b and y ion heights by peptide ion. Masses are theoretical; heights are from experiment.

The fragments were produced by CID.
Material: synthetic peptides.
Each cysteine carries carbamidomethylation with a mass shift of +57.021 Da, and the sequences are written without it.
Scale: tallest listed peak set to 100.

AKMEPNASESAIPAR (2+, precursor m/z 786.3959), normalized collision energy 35
331.180,3 b3
343.209,28 y3
415.197,1 b8^2
456.293,6 y4
460.222,14 b4
527.330,4 y5
557.275,10 b5
558.753,1 b11^2
614.362,10 y6
615.295,4 b12^2
621.310,2 y12^2
671.318,3 b6
686.830,2 y13^2
699.340,1 b14^2
742.355,9 b7
743.405,9 y7
750.877,9 y14^2
829.387,1 b8
830.437,13 y8
901.474,6 y9
958.430,4 b9
1015.517,3 y10
1045.462,1 b10
1112.569,100 y11
1116.499,3 b11
1229.583,32 b12
1241.612,14 y12
1372.653,18 y13
1397.673,2 b14

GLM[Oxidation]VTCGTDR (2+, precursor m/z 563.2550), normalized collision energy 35
175.119,2 y1
290.146,6 y2
318.148,25 b3
391.194,4 y3
417.217,14 b4
448.215,20 y4
478.202,100 y8^2
518.264,24 b5
534.744,1 y9^2
608.246,40 y5
678.295,11 b6
709.293,61 y6
735.316,3 b7
808.362,50 y7
836.364,4 b8
951.391,3 b9
955.397,11 y8

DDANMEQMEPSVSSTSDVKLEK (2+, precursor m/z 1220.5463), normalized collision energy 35
389.239,3 y3
517.334,3 y4
547.182,2 b5
616.403,10 y5
676.224,3 b6
731.430,2 y6
804.283,3 b7
818.462,5 y7
882.938,3 y16^2
919.509,4 y8
935.323,6 b8
947.459,5 y17^2
1006.542,6 y9
1012.979,3 y18^2
1064.366,16 b9
1070.001,6 y19^2
1093.573,25 y10
1105.519,24 y20^2
1147.494,3 b21^2
1163.033,13 y21^2
1192.642,5 y11
1248.451,2 b11
1279.674,3 y12
1347.519,2 b12
1376.727,100 y13
1434.551,1 b13
1505.769,19 y14
1636.810,17 y15
1709.663,1 b16
1764.868,6 y16
1824.690,3 b17
1893.911,7 y17
1923.758,3 b18

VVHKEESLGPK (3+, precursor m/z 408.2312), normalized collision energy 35
199.144,8 b2
301.187,3 y3
336.203,3 b3
361.695,2 b6^2
444.245,7 y8^2
461.753,2 b8^2
490.264,2 b9^2
501.303,3 y5
512.775,100 y9^2
538.790,2 b10^2
562.309,21 y10^2
630.346,1 y6
759.388,3 y7

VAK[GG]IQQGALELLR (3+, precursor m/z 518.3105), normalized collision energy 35
171.113,6 b2
175.119,6 y1
288.203,12 y2
322.211,14 y5^2
327.700,9 b5^2
357.729,6 y6^2
386.240,3 y7^2
391.730,22 b6^2
401.287,32 y3
413.251,12 b3
420.240,8 b7^2
450.269,13 y8^2
455.759,33 b8^2
512.301,1 b9^2
526.335,10 b4
530.330,62 y4
570.840,16 y10^2
576.822,11 b10^2
633.364,7 b11^2
643.414,70 y5
654.393,19 b5
689.906,7 b12^2
691.909,100 y11^2
714.451,14 y6
727.428,17 y12^2
771.472,33 y7
782.452,6 b6
839.473,3 b7
899.531,7 y8
910.510,8 b8
1023.595,1 b9